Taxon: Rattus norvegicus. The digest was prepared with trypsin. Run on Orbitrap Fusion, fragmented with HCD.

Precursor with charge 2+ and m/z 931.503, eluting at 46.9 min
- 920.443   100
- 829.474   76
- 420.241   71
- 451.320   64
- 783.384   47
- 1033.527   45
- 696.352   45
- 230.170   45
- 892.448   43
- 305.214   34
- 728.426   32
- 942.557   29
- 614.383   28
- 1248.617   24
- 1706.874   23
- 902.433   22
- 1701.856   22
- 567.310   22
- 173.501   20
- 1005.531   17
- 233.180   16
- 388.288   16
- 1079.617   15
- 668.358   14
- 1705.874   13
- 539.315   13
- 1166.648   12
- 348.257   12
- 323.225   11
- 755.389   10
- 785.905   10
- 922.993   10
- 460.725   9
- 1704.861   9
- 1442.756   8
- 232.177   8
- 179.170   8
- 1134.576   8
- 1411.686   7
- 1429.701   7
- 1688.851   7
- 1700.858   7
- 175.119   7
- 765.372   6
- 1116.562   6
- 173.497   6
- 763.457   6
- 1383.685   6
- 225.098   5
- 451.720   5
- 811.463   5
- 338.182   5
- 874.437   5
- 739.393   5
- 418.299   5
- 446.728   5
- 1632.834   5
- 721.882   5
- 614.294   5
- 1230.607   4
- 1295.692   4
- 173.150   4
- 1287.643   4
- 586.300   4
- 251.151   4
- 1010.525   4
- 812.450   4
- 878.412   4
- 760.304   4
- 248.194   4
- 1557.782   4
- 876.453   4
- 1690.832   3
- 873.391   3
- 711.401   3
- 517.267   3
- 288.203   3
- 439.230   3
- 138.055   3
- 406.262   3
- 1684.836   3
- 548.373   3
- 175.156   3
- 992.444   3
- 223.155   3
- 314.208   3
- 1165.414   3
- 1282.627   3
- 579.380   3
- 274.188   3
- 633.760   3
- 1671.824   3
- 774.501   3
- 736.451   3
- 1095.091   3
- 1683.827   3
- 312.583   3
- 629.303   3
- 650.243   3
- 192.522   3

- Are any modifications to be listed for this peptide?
  Yes, report a TMTpro tag on the N-terminus and a TMTpro tag on K10.

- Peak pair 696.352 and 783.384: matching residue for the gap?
  Here the gap is 87.032, a match for serine (S) with its residue mass of 87.032.

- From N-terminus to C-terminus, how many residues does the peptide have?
  The peptide is 10 residues long.

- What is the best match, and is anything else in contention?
  [TMTpro]-DFESHITNYK[TMTpro] - almost certain, 99%

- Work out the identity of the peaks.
  y1 451.32 | y2 614.38 | y3 728.43 | y4 829.47 | y5 942.56 | y6 1079.62 | y7 1166.65 | y8 1295.69 | y9 1442.76 | y9²⁺ 721.88 | b1 420.24 | b2 567.31 | b3 696.35 | b4 783.38 | b5 920.44 | b5²⁺ 460.73 | b6 1033.53 | b6²⁺ 517.27 | b7 1134.58 | b8 1248.62 | b9 1411.69 | y3-NH3 711.40 | y4-H2O 811.46 | y4-NH3 812.45 | b4-H2O 765.37 | b5-H2O 902.43 | b5-H2O²⁺ 451.72 | b7-H2O 1116.56 | b8-H2O 1230.61 | a2 539.32 | a3 668.36 | a4 755.39 | a5 892.45 | a6 1005.53 | a9 1383.69 | precursor-NH3²⁺ 922.99 | internal HI-CO 223.16 | internal SH 225.10 | internal HI 251.15 | internal SHI 338.18 | internal SHIT 439.23 | intact tag 305.21